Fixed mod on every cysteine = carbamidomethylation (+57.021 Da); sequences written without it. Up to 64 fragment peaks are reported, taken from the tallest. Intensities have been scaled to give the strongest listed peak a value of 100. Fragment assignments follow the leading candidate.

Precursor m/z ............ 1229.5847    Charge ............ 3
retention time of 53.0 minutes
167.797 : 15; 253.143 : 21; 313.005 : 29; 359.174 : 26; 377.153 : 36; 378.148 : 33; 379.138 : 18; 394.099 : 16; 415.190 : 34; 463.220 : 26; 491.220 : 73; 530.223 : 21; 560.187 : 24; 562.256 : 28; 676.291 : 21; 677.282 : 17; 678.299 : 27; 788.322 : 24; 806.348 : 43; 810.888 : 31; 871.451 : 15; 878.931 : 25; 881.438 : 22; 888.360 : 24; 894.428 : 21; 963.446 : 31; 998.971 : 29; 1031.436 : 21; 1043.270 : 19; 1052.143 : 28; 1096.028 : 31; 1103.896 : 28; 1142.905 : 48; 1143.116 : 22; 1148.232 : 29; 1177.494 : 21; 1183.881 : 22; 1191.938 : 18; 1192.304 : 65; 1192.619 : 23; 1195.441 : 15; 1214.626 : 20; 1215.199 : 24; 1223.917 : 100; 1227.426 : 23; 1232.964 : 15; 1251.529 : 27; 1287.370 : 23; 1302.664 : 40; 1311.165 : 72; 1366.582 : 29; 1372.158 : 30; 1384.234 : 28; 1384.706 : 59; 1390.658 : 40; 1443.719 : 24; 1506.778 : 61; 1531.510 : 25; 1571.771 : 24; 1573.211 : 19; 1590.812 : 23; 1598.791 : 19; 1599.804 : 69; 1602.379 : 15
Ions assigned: 871.451: y7 | 963.446: y15++ | 998.971: y16++ +A | 1311.165: y22++ | 1384.706: y23++ +F | 377.153: b3 +FND | 676.291: b6 +LGE | 1302.664: y22-NH3++ | 530.223: b5-NH3 | 788.322: b7-NH3 | 1177.494: b10-H2O | 1223.917: p-NH3+++
Assignment: FNDLGEENFQ[Deamidated]GLVLIAFSQYLQQCPFDEHVK (40%) / FN[Deamidated]DLGEENFQGLVLIAFSQYLQQCPFDEHVK (5%)
The fragments leave the site open.

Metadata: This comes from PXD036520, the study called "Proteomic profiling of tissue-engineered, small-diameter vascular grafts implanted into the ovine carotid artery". Sample source (organism): Ovis aries. Proteomic profiling of biodegradable small-diameter tissue-engineered vascular grafts explanted from the sheep carotid artery after long-term implantation, to find molecular signatures of graft remodelling or failure. Grafts are compared with intact contralateral carotid arteries from the same animals. Digestion: trypsin. Spectrometer: timsTOF Pro.